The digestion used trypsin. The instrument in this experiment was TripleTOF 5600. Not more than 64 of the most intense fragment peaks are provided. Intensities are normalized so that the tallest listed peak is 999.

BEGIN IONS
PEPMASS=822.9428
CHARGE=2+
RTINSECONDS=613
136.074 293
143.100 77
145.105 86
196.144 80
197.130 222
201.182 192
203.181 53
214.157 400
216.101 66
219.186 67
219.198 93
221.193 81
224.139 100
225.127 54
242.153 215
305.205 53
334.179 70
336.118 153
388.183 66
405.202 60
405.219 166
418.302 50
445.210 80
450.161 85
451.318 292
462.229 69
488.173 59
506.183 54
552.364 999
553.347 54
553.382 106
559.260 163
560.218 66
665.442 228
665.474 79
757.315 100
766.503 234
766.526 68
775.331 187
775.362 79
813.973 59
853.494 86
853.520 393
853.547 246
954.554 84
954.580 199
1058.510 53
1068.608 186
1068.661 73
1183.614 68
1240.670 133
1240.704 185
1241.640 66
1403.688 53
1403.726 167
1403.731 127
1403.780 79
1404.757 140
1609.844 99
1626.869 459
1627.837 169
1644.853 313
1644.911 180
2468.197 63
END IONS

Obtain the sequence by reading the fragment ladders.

The neutral mass calculated from the precursor m/z 822.9428 and charge 2+ is 1643.871 Da.

y series from the C-terminal end, starting value H2O + H+ (19.018):
y1 451.318: +432.300 = K(+304.21)
y2 552.364: +101.046 = T
y3 665.442: +113.078 = L/I
y4 766.503: +101.061 = T
y5 853.520: +87.017 = S
y6 954.580: +101.060 = T
y7 1068.608: +114.028 = N
y9 1240.670: +172.062 = a gap, perhaps D + G
y10 1403.731: +163.061 = Y
The last y ion falls 241.15 short of MH+, which corresponds to a gap, perhaps L/I + Q

b series | from N-terminus | start H+ (1.007):
b2 242.153: +241.146 = a gap, perhaps L/I + Q
b3 405.219: +163.066 = Y
b4 462.229: +57.010 = G

From b 462.229, y 1068.608 and the neutral mass: 115.05 = D

So far the sequence reads (241.146 Da)YGDNTSTLTK(+304.21), with masses in place of the unread parts. L = Leu or Ile.

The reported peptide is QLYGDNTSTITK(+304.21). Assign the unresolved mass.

- QL: calculated 241.143, observed 241.146
Whole peptide: calculated 1643.867 Da, measured 1643.871.

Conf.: 0.99
Peak labels: Imm-Y = 136.074; a(2) = 214.157; b(2)-H2O = 224.139; b(2)-NH3 = 225.127; b(2) = 242.153; LYG internal = 334.179; YGD internal = 336.118; b(3)-NH3 = 388.183; b(3) = 405.219; b(4)-NH3 = 445.210; YGDN internal = 450.161; y(1) = 451.318; b(4) = 462.229; y(2) = 552.364; b(5)-H2O = 559.260; y(3) = 665.442; y(4) = 766.503; b(7)-NH3 = 775.331; y(5) = 853.520; y(6) = 954.580; y(7) = 1068.608; y(9) = 1240.670; y(10) = 1403.731